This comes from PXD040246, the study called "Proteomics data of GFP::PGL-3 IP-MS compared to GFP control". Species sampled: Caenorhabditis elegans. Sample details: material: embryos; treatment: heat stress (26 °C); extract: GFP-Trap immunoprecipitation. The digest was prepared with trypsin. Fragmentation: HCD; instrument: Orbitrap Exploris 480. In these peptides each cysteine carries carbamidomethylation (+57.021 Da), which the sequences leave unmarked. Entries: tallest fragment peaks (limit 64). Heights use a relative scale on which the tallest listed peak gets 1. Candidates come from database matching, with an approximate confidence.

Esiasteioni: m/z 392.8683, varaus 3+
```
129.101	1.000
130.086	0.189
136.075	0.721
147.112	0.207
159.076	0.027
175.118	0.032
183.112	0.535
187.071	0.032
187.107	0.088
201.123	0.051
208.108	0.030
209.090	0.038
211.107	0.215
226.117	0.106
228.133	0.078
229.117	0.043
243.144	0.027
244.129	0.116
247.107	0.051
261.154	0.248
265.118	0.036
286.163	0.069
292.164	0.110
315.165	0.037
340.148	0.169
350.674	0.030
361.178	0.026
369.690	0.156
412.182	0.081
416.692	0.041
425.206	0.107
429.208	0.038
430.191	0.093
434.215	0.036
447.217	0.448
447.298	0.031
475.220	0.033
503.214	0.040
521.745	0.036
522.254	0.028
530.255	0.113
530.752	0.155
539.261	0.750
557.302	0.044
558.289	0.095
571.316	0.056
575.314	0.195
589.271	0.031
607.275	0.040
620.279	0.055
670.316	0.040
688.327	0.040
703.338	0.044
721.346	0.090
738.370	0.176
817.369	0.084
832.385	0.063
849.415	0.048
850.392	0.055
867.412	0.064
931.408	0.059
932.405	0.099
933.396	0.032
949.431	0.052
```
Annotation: 147.112 -> y1; 261.154 -> y2; 447.217 -> y4; 575.314 -> y5; 738.370 -> y6; 369.690 -> y6++; 867.412 -> y7; 434.215 -> y7++; 539.261 -> y9++; 211.107 -> b2; 129.101 -> y1-H2O; 130.086 -> y1-NH3; 243.144 -> y2-H2O; 244.129 -> y2-NH3; 429.208 -> y4-H2O; 430.191 -> y4-NH3; 557.302 -> y5-H2O; 558.289 -> y5-NH3; 721.346 -> y6-NH3; 361.178 -> y6-NH3++; 850.392 -> y7-NH3; 425.206 -> y7-H2O++; 530.255 -> y9-H2O++; 530.752 -> y9-NH3++; 292.164 -> b3-H2O; 183.112 -> a2; 159.076 -> int. GE-CO; 187.071 -> int. GE; 201.123 -> int. VE-CO; 229.117 -> int. VE; 315.165 -> int. KGE; 340.148 -> int. Q(-17.03)VE; 503.214 -> int. Q(-17.03)VEY; 136.075 -> immonium Y
Best hit: VQ(-17.03)VEYKGENK
Certainty: 0.65
Close rivals: none close
Precursor neutral mass: 1175.583 Da